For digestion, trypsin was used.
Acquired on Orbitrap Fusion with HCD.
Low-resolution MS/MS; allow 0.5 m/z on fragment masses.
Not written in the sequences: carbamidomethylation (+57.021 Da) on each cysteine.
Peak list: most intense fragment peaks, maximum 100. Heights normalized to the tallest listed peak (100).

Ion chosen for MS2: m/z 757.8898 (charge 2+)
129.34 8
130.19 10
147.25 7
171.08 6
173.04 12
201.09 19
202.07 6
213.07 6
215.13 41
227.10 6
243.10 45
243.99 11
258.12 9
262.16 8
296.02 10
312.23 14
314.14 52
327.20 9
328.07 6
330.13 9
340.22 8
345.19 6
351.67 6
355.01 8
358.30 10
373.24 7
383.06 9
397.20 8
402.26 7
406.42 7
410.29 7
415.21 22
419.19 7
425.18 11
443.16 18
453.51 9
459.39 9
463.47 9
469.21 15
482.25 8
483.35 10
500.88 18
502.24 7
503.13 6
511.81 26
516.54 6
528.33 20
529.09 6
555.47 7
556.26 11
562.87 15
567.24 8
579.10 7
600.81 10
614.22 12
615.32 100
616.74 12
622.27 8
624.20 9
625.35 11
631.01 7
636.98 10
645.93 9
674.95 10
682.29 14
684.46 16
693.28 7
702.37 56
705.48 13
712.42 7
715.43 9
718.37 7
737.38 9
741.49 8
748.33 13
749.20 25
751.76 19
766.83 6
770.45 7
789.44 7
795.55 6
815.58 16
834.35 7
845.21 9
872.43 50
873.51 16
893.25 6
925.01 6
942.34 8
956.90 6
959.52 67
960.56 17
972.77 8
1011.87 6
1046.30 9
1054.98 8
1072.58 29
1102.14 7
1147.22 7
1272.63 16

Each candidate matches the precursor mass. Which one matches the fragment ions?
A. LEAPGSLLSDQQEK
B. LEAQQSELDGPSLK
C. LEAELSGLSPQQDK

Choice C (LEAELSGLSPQQDK).

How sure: confident
Labelled peaks: 147.25 -> y1; 215.13 -> a2; 243.10 -> b2; 262.16 -> y2; 314.14 -> b3; 373.24 -> y3-NH3; 415.21 -> a4; 425.18 -> b4-H2O; 443.16 -> b4; 528.33 -> a5; 556.26 -> b5; 615.32 -> y5; 625.35 -> b6-H2O; 636.98 -> y12 2+; 682.29 -> b7-H2O; 702.37 -> y6; 795.55 -> b8-H2O; 872.43 -> y8; 873.51 -> y8 isotope; 959.52 -> y9; 960.56 -> y9 isotope; 1072.58 -> y10; 1272.63 -> y12